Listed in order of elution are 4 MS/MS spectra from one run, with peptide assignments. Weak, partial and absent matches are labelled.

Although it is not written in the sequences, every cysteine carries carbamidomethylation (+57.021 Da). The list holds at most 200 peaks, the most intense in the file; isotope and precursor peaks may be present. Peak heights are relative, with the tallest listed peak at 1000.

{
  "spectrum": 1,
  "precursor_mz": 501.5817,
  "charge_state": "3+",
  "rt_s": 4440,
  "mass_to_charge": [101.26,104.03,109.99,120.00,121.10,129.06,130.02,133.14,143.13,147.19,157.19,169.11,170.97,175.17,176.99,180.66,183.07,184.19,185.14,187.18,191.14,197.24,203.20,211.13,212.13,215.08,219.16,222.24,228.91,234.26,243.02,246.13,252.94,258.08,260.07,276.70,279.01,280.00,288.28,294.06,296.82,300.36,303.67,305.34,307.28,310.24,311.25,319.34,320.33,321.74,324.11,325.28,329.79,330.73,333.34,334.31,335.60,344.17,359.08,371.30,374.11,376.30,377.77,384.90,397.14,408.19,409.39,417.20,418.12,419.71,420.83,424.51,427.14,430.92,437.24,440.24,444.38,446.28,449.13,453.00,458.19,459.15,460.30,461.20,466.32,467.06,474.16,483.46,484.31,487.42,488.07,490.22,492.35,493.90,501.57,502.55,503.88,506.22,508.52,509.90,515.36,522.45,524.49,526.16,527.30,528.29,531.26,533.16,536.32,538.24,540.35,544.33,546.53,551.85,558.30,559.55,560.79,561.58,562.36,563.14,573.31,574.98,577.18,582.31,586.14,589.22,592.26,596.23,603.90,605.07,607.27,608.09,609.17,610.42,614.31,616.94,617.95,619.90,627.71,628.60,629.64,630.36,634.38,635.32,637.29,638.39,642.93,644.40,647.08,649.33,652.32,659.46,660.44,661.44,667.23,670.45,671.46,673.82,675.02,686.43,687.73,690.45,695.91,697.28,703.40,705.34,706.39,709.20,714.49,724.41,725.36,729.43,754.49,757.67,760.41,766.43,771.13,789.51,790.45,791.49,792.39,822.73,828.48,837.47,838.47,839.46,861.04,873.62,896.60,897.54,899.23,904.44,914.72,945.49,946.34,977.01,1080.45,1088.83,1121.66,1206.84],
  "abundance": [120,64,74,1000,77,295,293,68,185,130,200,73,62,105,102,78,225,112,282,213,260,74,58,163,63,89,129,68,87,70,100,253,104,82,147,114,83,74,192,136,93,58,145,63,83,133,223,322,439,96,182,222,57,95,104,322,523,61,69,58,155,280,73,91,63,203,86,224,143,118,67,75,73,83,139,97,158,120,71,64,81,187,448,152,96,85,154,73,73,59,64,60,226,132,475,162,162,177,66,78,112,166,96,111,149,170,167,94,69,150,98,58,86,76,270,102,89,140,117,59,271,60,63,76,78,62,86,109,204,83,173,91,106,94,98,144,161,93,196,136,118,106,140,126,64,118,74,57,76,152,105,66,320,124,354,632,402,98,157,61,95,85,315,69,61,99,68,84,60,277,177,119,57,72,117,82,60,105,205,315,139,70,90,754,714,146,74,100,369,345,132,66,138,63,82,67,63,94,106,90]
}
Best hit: MATTATM(ox)ATSGSARK with an M+2 precursor [less likely]; alternatively M(ox)ATTATMATSGSARK with an M+2 precursor [less likely]
Neutral mass: 1501.723 Da (M+2 peak)
Annotation for the leading candidate: 147.19 y1; 374.11 y3; 577.18 b6; 724.41 b7; 896.60 b9; 492.35 b10(2+)

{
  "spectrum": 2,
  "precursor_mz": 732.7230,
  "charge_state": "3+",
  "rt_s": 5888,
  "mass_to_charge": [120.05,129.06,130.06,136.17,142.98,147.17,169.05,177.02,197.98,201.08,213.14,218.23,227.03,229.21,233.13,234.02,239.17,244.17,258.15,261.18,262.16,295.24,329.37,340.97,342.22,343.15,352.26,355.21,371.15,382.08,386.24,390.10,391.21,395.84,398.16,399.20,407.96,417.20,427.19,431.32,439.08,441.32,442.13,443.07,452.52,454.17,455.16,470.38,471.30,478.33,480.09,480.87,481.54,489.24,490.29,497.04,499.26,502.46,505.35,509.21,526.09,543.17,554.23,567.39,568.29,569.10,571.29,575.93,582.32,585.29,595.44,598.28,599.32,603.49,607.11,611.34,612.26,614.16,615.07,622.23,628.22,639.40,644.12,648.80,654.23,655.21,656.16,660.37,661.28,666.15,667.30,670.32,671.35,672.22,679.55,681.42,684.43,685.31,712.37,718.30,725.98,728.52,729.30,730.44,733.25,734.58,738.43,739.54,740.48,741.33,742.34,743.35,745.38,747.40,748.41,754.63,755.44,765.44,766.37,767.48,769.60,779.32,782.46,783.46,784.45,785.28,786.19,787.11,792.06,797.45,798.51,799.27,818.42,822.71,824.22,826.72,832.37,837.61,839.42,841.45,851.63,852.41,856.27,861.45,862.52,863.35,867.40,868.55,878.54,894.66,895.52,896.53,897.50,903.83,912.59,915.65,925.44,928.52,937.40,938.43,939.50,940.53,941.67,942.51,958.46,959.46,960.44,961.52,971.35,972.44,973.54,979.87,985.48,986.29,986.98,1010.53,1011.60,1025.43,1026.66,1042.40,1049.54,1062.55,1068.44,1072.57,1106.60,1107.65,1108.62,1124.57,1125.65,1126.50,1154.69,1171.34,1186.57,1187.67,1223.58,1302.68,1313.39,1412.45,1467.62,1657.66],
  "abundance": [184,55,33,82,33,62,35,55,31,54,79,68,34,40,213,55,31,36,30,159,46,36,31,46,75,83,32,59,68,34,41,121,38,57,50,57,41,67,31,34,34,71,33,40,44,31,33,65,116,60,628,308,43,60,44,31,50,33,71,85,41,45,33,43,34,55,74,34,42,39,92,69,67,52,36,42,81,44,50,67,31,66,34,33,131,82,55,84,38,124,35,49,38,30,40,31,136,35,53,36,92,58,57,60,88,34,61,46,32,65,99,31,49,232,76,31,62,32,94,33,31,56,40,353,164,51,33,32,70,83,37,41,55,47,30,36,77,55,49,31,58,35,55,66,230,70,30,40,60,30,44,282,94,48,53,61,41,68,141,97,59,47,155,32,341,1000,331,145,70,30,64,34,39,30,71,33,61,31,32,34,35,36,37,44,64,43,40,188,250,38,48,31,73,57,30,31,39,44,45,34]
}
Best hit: LVGQGASAVLLDLPN(deam)SGGEAQAK [almost certain]
Precursor error: +1.7 ppm | Cleavages seen: 13 of 22 | Neutral mass: 2195.147 Da
Annotation: 147.17 y1; 218.23 y2; 417.20 y4; 660.37 y7; 747.40 y8; 959.46 y10; 480.09 y10(2+); 1072.57 y11; 213.14 b2; 398.16 b4; 684.43 b8; 783.46 b9; 896.53 b10; 1124.57 b12; 797.45 b17(2+); 509.21 b6-NH3; 595.44 b7-H2O; 766.37 b9-NH3; 878.54 b10-H2O; 862.52 y9 or y18-H2O(2+); 661.28 y7 13C; 685.31 b8 13C; 748.41 y8 13C; 767.48 b9-NH3 13C; 784.45 b9 13C; 897.50 b10 13C; 960.44 y10 13C

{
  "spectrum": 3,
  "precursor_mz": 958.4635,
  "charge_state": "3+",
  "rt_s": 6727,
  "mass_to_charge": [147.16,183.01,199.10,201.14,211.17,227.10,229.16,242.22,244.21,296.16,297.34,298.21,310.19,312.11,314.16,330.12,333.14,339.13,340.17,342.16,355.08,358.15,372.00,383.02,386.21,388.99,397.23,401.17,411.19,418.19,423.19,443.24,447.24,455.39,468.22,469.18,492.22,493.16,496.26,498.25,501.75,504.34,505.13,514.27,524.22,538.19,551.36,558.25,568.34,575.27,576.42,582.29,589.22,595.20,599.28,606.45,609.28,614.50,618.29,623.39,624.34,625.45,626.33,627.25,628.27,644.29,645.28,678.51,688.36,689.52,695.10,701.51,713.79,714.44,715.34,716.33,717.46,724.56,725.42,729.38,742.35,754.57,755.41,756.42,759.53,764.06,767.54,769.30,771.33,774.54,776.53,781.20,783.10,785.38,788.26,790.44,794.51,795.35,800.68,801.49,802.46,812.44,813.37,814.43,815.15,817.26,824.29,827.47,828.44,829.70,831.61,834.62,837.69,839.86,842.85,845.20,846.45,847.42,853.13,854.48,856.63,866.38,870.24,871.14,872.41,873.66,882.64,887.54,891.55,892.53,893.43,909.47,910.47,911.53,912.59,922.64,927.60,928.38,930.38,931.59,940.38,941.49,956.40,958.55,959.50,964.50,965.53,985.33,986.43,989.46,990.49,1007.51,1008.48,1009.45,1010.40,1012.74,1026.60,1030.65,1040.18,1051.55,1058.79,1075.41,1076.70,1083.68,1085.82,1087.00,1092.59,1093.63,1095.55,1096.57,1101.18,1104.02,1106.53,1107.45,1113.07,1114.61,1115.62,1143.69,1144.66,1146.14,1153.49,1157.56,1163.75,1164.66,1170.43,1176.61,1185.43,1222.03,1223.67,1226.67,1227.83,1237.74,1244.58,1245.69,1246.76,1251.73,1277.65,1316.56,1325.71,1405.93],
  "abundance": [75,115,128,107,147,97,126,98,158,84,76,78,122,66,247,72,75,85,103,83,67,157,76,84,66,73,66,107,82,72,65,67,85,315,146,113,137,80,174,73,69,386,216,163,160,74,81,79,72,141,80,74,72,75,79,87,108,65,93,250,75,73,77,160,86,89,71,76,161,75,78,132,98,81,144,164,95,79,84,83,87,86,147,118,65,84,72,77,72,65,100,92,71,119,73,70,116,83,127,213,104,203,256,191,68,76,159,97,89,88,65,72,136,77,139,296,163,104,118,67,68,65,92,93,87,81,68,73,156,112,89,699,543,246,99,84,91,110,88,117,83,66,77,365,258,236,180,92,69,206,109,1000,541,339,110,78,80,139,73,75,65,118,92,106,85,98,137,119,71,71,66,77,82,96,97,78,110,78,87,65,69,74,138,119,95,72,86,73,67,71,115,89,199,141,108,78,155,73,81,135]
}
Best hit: EAEALLQSMGLTPESPIVPPPMS(ph)PSSK [more likely than not]; alternatively EAEALLQSMGLTPESPIVPPPMSPSS(ph)K [less likely]; alternatively EAEALLQSMGLTPESPIVPPPMSPS(ph)SK [less likely]
Neutral mass: 2872.369 Da
Annotation for the leading candidate: 147.16 y1; 418.19 y4; 716.33 y6; 813.37 y7; 1007.51 y9; 504.34 y9(2+); 1106.53 y10; 922.64 y17(2+); 201.14 b2; 330.12 b3; 401.17 b4; 514.27 b5; 755.41 b7; 1143.69 b11; 1244.58 b12; 618.29 y6-H3PO4; 812.44 y8-H3PO4; 909.47 y9-H3PO4; 989.46 y9-H2O; 455.39 y9-H3PO4(2+); 1223.67 y24-H3PO4(2+); 496.26 b5-H2O; 1226.67 b12-H2O; 717.46 y6 13C; 1008.48 y9 13C; 1245.69 b12 13C

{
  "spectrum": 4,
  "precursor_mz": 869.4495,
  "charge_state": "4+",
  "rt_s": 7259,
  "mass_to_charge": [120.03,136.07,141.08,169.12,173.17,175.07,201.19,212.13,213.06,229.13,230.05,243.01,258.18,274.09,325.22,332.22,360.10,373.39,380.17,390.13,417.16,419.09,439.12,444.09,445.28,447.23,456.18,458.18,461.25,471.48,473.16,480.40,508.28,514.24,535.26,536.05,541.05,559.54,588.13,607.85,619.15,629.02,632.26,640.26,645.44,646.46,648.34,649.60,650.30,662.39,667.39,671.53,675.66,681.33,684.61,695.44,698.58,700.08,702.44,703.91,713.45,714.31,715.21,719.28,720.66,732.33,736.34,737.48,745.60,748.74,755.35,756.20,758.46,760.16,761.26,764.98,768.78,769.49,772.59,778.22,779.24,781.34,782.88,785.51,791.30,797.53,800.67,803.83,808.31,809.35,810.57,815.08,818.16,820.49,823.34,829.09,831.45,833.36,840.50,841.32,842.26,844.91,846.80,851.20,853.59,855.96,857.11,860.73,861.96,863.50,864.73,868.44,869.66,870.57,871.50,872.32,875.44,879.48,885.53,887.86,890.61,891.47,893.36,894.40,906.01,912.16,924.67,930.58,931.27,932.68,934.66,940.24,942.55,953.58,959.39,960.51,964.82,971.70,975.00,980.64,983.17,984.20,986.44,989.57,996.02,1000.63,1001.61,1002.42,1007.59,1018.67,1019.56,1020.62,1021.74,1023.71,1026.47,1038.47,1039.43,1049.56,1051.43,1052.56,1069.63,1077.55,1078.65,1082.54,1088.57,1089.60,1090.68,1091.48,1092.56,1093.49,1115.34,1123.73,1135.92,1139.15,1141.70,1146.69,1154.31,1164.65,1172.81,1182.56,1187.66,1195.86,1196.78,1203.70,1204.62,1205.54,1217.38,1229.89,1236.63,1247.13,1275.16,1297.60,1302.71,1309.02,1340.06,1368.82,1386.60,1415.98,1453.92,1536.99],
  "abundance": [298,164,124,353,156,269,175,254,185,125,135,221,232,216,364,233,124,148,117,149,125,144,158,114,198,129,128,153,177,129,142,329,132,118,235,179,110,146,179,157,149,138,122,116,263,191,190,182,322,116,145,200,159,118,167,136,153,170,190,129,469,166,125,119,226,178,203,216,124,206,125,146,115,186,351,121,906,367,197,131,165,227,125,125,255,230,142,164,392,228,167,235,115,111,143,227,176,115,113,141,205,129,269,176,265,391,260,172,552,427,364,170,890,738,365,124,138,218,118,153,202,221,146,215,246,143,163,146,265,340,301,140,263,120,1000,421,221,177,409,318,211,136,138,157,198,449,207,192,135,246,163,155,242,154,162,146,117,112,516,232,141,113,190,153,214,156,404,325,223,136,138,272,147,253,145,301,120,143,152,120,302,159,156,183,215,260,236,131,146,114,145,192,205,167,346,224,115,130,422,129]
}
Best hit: unidentified
Neutral mass: 3473.769 Da

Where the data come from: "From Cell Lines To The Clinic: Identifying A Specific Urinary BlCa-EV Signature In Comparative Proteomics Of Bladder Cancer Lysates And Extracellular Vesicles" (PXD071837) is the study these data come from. Organism: Homo sapiens. Protease used: trypsin. Instrument = Orbitrap Eclipse; fragmentation = HCD. MS2 resolution: low (0.5 m/z tolerance).